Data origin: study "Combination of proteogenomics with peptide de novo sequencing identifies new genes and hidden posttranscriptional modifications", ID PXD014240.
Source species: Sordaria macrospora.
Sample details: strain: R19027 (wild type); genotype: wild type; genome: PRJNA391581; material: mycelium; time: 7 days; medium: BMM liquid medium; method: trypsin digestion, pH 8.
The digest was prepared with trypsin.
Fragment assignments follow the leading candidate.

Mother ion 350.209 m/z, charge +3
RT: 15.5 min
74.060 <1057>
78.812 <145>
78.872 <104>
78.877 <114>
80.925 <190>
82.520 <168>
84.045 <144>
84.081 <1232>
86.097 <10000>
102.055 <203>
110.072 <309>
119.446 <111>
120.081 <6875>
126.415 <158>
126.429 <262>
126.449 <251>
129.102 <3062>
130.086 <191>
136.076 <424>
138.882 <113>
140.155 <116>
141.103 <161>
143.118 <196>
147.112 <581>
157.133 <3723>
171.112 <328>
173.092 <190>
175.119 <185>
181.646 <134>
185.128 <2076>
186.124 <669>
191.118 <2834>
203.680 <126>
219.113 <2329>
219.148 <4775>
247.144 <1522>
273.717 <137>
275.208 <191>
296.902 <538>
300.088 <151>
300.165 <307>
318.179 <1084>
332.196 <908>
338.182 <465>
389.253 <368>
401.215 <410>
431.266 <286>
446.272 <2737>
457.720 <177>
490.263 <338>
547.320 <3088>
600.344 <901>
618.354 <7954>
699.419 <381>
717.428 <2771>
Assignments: {"y1++": 74.060, "imm K-NH3": 84.081, "imm L/I": 86.097, "imm F": 120.081, "y1-H2O": 129.102, "y1-NH3": 130.086, "int. VA-CO": 143.118, "y1": 147.112, "a2": 157.133, "int. VA": 171.112, "int. AT": 173.092, "b2": 185.128, "int. GK": 186.124, "int. AF-CO": 191.118, "int. AF": 219.113, "int. FV-CO": 219.148, "int. FV": 247.144, "y2": 275.208, "int. GGGK": 300.165, "int. AFV": 318.179, "b3": 332.196, "y4": 389.253, "b4": 431.266, "y5": 446.272, "y6": 547.320, "y7-H2O": 600.344, "y7": 618.354, "y8-H2O": 699.419, "y8": 717.428}
Candidate peptides:
  LAFVATGGGKK (99%)
Elemental formula: C48H81N13O13
Backbone bonds with an ion: 8 of 10
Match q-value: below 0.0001
Source protein: 6-phosphogluconolactonase (SMACR_00174, A0A8S8ZIU3)
Species: Sordaria macrospora
Residues the ladder does not order: L1-A2